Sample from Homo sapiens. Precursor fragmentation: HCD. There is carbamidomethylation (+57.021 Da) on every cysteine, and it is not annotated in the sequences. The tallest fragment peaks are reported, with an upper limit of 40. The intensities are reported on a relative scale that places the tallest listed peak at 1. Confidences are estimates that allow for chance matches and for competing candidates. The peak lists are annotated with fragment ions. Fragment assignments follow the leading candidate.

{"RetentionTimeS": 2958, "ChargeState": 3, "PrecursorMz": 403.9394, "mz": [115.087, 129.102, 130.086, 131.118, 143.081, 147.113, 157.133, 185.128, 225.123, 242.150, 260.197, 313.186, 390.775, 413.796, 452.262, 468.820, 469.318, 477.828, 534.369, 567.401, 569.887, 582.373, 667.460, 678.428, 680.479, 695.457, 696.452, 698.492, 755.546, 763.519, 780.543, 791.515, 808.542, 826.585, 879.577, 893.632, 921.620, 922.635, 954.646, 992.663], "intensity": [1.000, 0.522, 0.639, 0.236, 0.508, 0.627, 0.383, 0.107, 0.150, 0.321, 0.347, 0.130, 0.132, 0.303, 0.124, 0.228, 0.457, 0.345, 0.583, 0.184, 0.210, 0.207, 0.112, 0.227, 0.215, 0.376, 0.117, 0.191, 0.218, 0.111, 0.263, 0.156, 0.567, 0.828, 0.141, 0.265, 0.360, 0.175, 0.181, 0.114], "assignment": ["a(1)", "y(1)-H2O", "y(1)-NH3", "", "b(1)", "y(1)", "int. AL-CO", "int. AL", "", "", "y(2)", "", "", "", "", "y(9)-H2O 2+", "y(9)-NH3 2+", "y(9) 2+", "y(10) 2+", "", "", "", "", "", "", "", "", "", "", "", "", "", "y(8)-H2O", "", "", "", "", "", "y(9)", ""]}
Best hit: [+43.0058]-VLKATALPLLK
ID confidence: 35%
Alternatives: PLRLLVATKAK (10%); anything else (55%)
Another sequence also explains some of the peaks.
Measured neutral mass: 1208.796 Da